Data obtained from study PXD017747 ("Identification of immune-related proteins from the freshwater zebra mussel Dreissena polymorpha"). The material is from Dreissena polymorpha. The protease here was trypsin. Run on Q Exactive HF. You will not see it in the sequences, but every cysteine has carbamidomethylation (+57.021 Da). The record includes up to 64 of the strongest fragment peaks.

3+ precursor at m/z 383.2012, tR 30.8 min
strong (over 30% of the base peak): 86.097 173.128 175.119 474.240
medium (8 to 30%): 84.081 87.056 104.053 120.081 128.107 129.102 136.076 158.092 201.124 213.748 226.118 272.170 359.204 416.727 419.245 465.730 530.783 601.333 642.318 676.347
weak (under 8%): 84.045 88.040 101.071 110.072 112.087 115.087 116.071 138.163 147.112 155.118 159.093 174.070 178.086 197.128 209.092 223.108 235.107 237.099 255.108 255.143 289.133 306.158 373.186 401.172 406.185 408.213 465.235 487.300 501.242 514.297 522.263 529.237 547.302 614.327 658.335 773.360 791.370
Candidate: SIDREQLMR (prob. 99%)
Modifications: none
Molecular formula: C46H82N16O16S
Matched intensity: 64%
Cleavages seen: 8 of 8
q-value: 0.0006
Protein: VWFA domain-containing protein (DPMN_105193, A0A9D4K1N8)
Precursor neutral mass: 1146.582 Da
Labelled peaks: immonium E-H2O at 84.045 | immonium L/I at 86.097 | immonium D at 88.040 | immonium Q at 101.071 | immonium M at 104.053 | immonium R-NH3 at 112.087 | y1-NH3+ at 158.092 | a2+ at 173.128 | y1+ at 175.119 | b2+ at 201.124 | y2-NH3+ at 289.133 | y2+ at 306.158 | y6-NH3++ at 408.213 | y6++ at 416.727 | y3+ at 419.245 | y7-H2O++ at 465.235 | y7-NH3++ at 465.730 | y7++ at 474.240 | int DREQ at 529.237 | y8++ at 530.783 | y4+ at 547.302 | y5-H2O+ at 658.335 | y5+ at 676.347